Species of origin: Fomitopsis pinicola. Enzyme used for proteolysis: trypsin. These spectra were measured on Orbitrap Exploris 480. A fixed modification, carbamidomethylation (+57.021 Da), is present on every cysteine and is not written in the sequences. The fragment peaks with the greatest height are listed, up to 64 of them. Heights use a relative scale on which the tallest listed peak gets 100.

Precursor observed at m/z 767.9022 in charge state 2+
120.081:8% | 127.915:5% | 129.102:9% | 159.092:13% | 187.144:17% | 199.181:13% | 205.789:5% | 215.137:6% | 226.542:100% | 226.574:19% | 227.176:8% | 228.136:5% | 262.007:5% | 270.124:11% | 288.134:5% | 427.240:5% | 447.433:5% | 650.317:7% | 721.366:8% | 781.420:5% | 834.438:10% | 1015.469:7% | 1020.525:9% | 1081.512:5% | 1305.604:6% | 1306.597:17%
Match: WTVQSVLAGADLM[Oxidation]K
Probability correct: 0.90
PTMs: oxidation on M13; Monoisotopic mass: 1533.7861 Da; Mass error: +2.4 ppm; Intensity explained: 18%
Peak identities:
- y6, 650.317
- y8, 834.438
- b2, 288.134
- y1-H2O, 129.102
- b2-H2O, 270.124
- immonium W, 159.092